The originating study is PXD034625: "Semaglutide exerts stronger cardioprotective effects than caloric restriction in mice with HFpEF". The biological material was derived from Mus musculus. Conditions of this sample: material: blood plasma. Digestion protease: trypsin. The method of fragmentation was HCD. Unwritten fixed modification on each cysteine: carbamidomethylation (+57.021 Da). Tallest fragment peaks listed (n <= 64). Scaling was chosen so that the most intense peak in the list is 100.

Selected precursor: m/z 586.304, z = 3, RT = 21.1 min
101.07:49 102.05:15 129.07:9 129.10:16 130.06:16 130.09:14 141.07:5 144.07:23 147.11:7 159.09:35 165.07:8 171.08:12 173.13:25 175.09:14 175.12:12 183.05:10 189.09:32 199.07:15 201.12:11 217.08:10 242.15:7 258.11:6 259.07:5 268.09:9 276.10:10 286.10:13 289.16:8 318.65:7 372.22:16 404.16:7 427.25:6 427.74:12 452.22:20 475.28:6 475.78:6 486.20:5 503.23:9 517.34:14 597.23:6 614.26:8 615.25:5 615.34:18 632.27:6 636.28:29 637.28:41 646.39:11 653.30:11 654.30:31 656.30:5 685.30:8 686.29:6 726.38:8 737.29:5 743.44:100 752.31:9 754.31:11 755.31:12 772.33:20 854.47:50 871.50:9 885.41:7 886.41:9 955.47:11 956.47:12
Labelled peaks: -
Rank 1: no reliable match
Observed mass: 1755.890 Da